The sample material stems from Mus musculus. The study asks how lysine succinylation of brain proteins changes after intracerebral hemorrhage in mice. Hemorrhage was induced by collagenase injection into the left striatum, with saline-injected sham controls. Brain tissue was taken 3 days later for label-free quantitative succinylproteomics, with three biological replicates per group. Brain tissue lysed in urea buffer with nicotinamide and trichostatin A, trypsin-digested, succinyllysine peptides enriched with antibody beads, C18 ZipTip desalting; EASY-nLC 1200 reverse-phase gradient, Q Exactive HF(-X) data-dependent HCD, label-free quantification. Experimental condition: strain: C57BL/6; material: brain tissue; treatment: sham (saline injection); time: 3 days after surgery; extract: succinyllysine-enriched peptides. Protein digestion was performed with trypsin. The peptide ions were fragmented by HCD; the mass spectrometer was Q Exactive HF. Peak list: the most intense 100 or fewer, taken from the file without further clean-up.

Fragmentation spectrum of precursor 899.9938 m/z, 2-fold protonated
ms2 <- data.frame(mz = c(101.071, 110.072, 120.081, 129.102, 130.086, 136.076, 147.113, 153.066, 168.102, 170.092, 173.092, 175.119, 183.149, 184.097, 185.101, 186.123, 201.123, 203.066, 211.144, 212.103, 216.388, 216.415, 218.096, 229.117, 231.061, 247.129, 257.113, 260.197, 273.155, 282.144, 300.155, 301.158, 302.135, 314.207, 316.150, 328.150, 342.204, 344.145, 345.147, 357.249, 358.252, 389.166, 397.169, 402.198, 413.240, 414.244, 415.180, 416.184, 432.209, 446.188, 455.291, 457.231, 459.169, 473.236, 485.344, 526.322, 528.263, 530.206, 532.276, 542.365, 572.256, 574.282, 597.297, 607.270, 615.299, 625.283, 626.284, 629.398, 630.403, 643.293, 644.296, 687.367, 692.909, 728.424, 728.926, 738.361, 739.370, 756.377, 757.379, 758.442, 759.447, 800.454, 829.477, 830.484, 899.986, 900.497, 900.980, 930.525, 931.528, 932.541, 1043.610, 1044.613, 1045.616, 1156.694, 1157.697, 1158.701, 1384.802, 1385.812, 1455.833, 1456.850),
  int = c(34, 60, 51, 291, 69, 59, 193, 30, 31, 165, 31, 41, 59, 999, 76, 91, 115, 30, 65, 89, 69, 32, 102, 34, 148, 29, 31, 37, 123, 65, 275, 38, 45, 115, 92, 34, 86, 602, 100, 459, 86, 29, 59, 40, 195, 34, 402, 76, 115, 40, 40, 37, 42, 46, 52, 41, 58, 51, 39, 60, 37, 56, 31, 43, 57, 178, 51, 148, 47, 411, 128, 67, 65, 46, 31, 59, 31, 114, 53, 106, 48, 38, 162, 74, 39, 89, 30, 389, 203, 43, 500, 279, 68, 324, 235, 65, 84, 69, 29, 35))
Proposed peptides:
- DDLAK(succ)IITAESGKPLK	near certain, 99%
Molecular formula: C79H135N19O28 | Error: +0.4 ppm | Share of listed intensity explained: 74% | Bonds covered: 14 of 15 | Organism: Mus musculus | Precursor neutral mass: 1797.973 Da | Order not shown by the fragments: none
Fragment assignments:
- b3, 344.145
- y10, 1043.610
- y3, 357.249
- b5, 643.293
- b4, 415.180
- y9, 930.525
- y11, 1156.694
- y1-H2O, 129.102
- y10 13C, 1044.613
- internal AK(succ), 300.155
- y11 13C, 1157.697
- y9 13C, 931.528
- internal LAK(succ), 413.240
- y1, 147.113
- b5-H2O, 625.283
- y8, 829.477
- y6, 629.398
- b2, 231.061
- b5 13C, 644.296
- internal SGK, 273.155
- internal DL-CO, 201.123
- internal K(succ)I-CO, 314.207
- b6, 756.377
- y7, 758.442
- b3 13C, 345.147
- a3, 316.150
- internal GK, 186.123
- y3 13C, 358.252
- internal K(succ)I, 342.204
- y12, 1384.802
- b4 13C, 416.184
- y8 13C, 830.484
- y12 13C, 1385.812
- y1-NH3, 130.086
- y10 13C2, 1045.616
- y11 13C2, 1158.701
- internal PL, 211.144
- y12^2, 692.909
- y5, 542.365
- b4-H2O, 397.169
- b6-H2O, 738.361
- internal PL-CO, 183.149
- internal DLAK(succ), 528.263
- a5, 615.299
- b6 13C, 757.379
- y4, 485.344
- b5-H2O 13C, 626.284
- y7 13C, 759.447
- y6 13C, 630.403
- y13^2, 728.424
- internal TAE, 302.135
- internal LAK(succ)I, 526.322
- internal ESGK, 402.198
- internal AK(succ) 13C, 301.158
- y2, 260.197
- internal DL, 229.117
- internal LAK(succ) 13C, 414.244
- y13^2 13C, 728.926
- internal TA, 173.092
- b6-H2O 13C, 739.370
- a2, 203.066
- internal TAES, 389.166
- y13, 1455.833